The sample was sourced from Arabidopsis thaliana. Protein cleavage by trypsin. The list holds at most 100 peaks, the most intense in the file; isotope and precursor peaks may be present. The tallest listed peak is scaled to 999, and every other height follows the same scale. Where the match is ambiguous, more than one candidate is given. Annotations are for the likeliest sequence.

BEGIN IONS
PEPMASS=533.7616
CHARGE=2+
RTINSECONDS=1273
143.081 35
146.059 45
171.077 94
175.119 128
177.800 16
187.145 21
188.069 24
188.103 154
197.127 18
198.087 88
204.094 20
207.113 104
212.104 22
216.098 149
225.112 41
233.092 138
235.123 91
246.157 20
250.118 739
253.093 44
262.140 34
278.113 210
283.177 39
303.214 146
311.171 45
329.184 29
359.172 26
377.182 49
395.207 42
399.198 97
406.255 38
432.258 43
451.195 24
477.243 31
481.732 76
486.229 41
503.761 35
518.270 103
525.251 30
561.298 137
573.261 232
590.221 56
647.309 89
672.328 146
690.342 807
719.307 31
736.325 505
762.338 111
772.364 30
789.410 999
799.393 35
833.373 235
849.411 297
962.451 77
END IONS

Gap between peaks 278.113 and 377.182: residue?
Observed difference: 99.069. Matching residue: valine (V). Residue mass: 99.068.

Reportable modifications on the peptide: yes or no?
No, nothing to report.

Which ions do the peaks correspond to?
y1 +R = 175.119, y2 +K = 303.214, y3 +E = 432.258, y4 +E = 561.298, y5 +E = 690.342, y6 +V = 789.410, y6++ = 395.207, b2 +NY = 278.113, b3 +V = 377.182, y5-H2O = 672.328, b3-H2O = 359.172, a2 = 250.118, precursor-NH3++ = 525.251

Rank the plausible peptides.
1. NYVEEEKR 0.99
Probably mixed in: AYADETNQR, charge 2, m/z 534.24; its peaks: y4 = 518.270, y5 = 647.309, y6 = 762.338, y7 = 833.373